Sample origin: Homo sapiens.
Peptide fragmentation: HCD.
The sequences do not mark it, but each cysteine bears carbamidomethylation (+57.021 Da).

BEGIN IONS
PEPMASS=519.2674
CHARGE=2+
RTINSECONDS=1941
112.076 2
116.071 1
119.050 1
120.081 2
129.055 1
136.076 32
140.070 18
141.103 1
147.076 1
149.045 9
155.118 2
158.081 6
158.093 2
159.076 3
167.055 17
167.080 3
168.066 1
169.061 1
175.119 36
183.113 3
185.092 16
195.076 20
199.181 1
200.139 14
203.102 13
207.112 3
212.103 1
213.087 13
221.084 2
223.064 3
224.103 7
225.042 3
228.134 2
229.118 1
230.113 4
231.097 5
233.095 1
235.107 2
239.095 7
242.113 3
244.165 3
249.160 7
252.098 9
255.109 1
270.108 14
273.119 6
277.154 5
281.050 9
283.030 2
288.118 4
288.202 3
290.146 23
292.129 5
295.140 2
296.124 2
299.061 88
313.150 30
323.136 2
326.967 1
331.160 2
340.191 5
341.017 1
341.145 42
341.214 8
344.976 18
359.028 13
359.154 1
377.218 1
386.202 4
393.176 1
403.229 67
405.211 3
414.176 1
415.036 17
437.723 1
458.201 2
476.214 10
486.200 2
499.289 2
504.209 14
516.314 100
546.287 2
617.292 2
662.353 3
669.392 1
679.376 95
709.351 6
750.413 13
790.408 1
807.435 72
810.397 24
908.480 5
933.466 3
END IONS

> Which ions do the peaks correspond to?
175.119 -> y1+ +R; 290.146 -> y2+ +D; 403.229 -> y3+ +I; 516.314 -> y4+ +L; 679.376 -> y5+ +Y; 340.191 -> y5++; 750.413 -> y6+ +A; 807.435 -> y7+ +G; 908.480 -> y8+ +T; 231.097 -> b2+ +ET; 288.118 -> b3+ +G; 359.154 -> b4+ +A; 158.093 -> y1-NH3+; 273.119 -> y2-NH3+; 386.202 -> y3-NH3+; 499.289 -> y4-NH3+; 662.353 -> y5-NH3+; 790.408 -> y7-NH3+; 213.087 -> b2-H2O+; 270.108 -> b3-H2O+; 341.145 -> b4-H2O+; 504.209 -> b5-H2O+; 617.292 -> b6-H2O+; 203.102 -> a2+; 331.160 -> a4+; 159.076 -> TG internal; 207.112 -> AY-CO internal; 212.103 -> TGA-H2O internal; 229.118 -> ID internal; 230.113 -> TGA internal; 235.107 -> AY internal; 249.160 -> YL-CO internal; 277.154 -> YL internal; 292.129 -> GAY internal; 393.176 -> TGAY internal; 405.211 -> GAYL internal; 136.076 -> Imm-Y

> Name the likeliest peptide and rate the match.
ETGAYLIDR - 99%